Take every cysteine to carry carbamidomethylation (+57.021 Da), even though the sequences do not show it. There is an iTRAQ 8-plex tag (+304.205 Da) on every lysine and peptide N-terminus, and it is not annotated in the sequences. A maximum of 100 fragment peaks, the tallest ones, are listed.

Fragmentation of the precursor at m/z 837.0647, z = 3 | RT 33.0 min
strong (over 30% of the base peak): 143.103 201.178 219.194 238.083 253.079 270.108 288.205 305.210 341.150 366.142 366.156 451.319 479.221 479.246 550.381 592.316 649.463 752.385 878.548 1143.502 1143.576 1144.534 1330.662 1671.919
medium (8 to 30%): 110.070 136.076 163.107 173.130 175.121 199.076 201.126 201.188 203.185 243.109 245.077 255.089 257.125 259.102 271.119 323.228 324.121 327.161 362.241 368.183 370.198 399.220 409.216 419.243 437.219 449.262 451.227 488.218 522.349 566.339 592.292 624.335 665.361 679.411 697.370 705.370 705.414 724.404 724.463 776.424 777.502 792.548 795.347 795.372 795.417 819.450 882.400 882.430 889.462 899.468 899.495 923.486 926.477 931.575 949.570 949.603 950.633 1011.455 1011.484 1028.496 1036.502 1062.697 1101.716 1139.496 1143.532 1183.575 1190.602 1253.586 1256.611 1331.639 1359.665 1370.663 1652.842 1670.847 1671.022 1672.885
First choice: GSSSGDSEQNIDEFSFTELR, probability 99%
Elemental formula: C98[13C]7H161N28[15N]O42 | Calculated mass: 2508.1559 Da | Precursor error: +6.5 ppm | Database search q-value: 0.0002 | Measured neutral mass: 2508.172 Da | Residues whose order the peaks leave open: S3-D6, F16-E18
Ion assignments:
175.121 → y1
288.205 → y2
305.210 → cleaved tag
362.241 → b1
368.183 → y6-17^2+
449.262 → b2
665.361 → y5
752.385 → y6
795.372 → b6
882.400 → b7
882.430 → y7-17
899.468 → y7
1011.455 → b8
1011.484 → y8-17
1028.496 → y8
1139.496 → b9
1143.532 → y9
1256.611 → y10
1370.663 → y11

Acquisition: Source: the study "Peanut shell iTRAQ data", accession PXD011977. Sample: Arachis hypogaea. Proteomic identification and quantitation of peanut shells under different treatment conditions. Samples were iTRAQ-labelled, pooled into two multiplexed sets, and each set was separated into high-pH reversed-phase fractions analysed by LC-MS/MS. The sample: run type: fraction series; material: shell; extract: high-pH reversed-phase peptide fraction; itraq channels: mixed treatment conditions. Digestion protease: trypsin. The measurements were made on TripleTOF 5600.